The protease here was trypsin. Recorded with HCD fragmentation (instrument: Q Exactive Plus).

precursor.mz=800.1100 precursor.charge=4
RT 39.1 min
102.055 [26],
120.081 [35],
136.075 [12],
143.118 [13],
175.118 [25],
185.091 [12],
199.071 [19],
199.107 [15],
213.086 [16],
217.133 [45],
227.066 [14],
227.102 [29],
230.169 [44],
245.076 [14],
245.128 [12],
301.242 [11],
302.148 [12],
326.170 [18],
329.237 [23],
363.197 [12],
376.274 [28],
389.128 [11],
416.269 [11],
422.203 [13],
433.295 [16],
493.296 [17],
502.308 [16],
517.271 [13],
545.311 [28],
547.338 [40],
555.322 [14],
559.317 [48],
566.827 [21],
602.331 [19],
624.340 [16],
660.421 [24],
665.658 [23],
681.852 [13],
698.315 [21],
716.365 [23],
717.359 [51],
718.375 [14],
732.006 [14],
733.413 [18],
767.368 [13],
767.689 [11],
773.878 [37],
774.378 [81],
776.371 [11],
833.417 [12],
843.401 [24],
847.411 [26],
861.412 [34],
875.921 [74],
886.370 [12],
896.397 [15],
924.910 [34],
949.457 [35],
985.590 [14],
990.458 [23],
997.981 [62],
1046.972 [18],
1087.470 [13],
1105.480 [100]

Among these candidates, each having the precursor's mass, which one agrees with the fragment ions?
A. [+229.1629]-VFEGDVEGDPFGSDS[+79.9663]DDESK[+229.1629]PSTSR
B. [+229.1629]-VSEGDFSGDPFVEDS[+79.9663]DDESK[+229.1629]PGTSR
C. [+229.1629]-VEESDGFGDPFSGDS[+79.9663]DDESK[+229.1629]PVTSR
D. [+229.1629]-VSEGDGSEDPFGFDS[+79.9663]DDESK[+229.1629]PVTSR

Candidate D: [+229.1629]-VSEGDGSEDPFGFDS[+79.9663]DDESK[+229.1629]PVTSR. Matched fragment ions of the b and y series: 3 for A, 8 for B, 8 for C and 20 for D.

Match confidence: confident, 99%
Fragment annotation: 102.055 is Imm-E, 120.081 is Imm-F, 175.118 is y1, 185.091 is internal-DP-28, 213.086 is internal-DP, 217.133 is internal-PF-28, 227.066 is internal-ED-18, 230.169 is cleaved tag, 245.076 is internal-ED, 245.128 is internal-PF, 301.242 is a1, 302.148 is internal-PFG, 329.237 is b1, 363.197 is y3, 389.128 is internal-SEGD, 416.269 is b2, 493.296 is y7-18^2, 502.308 is y7^2, 545.311 is b3, 559.317 is y5, 566.827 is y8^2, 602.331 is b4, 624.340 is y9^2, 681.852 is y10^2, 698.315 is y16^3, 716.365 is y11-98^2, 717.359 is b5, 773.878 is y12-98^2, 774.378 is b6, 833.417 is a7, 843.401 is b7-18, 847.411 is y13-98^2, 861.412 is b7, 875.921 is y14-98^2, 896.397 is y13^2, 924.910 is y14^2, 949.457 is y15-98^2, 985.590 is y7-18, 990.458 is b8, 997.981 is y16-98^2, 1046.972 is y16^2, 1087.470 is b9-18, 1105.480 is b9